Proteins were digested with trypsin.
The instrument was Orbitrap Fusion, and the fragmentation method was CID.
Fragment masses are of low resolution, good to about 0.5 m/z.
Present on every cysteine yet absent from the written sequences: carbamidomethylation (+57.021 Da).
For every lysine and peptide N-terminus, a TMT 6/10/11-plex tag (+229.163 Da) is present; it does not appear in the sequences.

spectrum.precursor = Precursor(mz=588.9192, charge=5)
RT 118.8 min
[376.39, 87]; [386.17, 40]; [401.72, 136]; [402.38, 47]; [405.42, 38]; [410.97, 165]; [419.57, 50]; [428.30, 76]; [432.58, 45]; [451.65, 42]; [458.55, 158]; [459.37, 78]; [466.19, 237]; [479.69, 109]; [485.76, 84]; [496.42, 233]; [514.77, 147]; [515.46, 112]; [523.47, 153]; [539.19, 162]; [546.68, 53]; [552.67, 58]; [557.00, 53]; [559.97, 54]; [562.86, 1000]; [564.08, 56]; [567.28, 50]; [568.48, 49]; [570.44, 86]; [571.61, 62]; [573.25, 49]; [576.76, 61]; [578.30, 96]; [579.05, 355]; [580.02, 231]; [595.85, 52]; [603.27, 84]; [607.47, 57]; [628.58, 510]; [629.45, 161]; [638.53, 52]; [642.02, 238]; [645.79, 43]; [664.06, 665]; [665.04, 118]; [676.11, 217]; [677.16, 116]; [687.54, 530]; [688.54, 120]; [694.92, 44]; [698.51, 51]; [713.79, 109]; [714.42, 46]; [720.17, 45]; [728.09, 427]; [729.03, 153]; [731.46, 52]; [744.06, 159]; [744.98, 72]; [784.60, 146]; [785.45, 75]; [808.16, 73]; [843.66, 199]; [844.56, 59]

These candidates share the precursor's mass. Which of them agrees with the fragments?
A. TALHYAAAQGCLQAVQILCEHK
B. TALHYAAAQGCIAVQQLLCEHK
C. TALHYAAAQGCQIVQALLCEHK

Candidate A. b and y ion matches: 25 for A, 20 for B and 19 for C.

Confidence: near certain, 99%
Fragment matches:
664.06 y9^2
687.54 b11^2
628.58 y8^2
728.09 y10^2
579.05 b9^2 or y7^2
843.66 b14^2
744.06 b12^2
523.47 y11^3
514.77 b8^2 or y6^2
784.60 y11^2
401.72 y4^2
376.39 y1
402.38 b2